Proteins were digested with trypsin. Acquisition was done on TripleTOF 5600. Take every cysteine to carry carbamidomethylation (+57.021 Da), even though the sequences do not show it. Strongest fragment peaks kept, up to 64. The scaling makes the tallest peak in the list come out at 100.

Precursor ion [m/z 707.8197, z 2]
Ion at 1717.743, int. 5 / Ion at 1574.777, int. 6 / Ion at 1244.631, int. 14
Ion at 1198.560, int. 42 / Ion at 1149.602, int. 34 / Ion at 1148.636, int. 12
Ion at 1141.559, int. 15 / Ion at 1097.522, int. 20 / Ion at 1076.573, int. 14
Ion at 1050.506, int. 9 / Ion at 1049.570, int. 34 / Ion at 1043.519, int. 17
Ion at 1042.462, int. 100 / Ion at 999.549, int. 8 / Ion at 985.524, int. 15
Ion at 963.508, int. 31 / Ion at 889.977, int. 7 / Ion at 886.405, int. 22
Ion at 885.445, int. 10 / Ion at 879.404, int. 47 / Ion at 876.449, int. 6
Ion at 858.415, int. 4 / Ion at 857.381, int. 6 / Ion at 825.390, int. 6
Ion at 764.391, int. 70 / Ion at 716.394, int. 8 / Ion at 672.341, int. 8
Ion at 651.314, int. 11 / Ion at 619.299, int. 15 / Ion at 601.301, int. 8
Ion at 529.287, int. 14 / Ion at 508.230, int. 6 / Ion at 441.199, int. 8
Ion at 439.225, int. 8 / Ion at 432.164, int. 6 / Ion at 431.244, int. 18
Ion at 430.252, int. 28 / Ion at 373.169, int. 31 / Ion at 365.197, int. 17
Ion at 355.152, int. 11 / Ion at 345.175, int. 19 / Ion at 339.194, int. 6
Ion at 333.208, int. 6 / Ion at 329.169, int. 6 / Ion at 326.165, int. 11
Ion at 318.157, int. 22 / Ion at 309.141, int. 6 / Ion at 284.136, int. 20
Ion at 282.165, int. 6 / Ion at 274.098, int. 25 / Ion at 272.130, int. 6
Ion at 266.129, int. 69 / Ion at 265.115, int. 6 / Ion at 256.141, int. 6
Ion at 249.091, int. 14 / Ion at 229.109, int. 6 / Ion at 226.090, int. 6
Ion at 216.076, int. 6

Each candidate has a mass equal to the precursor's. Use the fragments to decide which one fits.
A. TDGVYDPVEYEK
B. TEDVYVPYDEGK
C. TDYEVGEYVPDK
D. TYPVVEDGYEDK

TDGVYDPVEYEK, listed as A. Matches (b and y ions) = 8 for A, 0 for B, 1 for C and 1 for D.

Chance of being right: 99%
Annotation:
b3	274.098
a4	345.175
b4	373.169
y3	439.225
int DPVE	441.199
y6	764.391
y7	879.404
y8	1042.462
y9	1141.559
y10	1198.560